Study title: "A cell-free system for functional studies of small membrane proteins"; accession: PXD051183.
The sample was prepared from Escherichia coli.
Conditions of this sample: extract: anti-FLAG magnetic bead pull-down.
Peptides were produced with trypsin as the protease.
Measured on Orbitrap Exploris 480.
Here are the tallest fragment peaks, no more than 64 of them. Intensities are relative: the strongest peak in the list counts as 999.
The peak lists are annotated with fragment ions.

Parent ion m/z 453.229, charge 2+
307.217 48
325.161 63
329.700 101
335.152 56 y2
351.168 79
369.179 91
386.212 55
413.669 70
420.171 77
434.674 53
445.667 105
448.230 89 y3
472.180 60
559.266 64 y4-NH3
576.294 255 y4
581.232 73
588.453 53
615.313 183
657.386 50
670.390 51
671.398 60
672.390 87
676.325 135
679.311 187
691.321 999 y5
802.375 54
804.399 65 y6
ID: TIDQLC[Carbamidomethyl]R
Reliability: 0.99
Close rivals: nothing close
Modifications: carbamidomethylation on C6
Formula: C36H64N12O13S
Monoisotopic mass: 904.4437 Da
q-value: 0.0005
Protein: Mechanosensitive channel MscK (mscK, P77338)
Protein's organism: Escherichia coli
Precursor neutral mass: 904.443 Da
Order not shown by the fragments: C6-R7